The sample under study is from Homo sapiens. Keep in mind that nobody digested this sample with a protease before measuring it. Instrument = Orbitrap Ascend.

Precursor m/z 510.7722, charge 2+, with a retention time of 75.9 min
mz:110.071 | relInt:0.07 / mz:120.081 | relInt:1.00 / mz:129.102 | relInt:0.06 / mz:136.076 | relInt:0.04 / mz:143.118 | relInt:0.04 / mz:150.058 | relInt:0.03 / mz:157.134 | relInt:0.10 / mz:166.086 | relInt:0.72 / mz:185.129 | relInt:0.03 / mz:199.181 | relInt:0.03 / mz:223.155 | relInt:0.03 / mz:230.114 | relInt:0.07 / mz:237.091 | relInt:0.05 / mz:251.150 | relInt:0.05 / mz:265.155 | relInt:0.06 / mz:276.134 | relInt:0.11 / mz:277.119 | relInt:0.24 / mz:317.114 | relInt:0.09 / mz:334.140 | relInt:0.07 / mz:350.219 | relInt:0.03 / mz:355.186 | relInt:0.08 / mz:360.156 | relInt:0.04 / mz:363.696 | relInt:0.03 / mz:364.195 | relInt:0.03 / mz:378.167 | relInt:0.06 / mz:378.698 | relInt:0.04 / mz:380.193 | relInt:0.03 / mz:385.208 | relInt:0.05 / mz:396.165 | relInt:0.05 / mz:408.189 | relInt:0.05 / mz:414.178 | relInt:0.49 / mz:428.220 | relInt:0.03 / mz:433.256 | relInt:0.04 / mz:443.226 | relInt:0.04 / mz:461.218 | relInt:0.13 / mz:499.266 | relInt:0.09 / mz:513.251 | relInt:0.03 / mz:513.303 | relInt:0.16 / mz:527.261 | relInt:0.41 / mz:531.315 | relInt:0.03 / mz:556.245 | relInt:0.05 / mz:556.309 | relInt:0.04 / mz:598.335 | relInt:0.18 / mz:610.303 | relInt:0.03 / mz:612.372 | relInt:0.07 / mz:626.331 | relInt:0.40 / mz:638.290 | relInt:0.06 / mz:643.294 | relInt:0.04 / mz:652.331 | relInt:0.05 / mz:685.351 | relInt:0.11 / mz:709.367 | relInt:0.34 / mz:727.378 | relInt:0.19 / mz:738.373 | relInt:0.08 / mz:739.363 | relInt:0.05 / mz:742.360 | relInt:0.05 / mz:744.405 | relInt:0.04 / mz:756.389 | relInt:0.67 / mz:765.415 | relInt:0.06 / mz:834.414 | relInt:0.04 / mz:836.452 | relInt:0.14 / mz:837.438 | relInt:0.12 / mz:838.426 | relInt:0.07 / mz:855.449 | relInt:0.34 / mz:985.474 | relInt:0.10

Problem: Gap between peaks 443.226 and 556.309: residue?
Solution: The separation is 113.083, consistent with leucine or isoleucine (L/I) at residue mass 113.084.

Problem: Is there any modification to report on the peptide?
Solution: Negative.

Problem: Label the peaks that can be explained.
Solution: 166.09 = y1 +F; 265.16 = y2 +V; 443.23 = b4; 556.31 = b5 +L; 685.35 = b6 +E; 756.39 = b7 +A; 378.70 = b7++; 855.45 = b8 +V; 738.37 = b7-H2O; 739.36 = b7-NH3; 838.43 = b8-NH3; 157.13 = internal-AL-CO; 185.13 = internal-AL; 385.21 = internal-ALEA; 120.08 = imm F

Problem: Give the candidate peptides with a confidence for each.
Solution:
#1 NEKALEAVF (secure)
Further peaks fit a co-eluting peptide: FEHIVTQF, 2+, precursor 510.76. Ions: 277.12 = b2; 414.18 = b3; 527.26 = b4; 626.33 = b5; 727.38 = b6; 744.41 = y6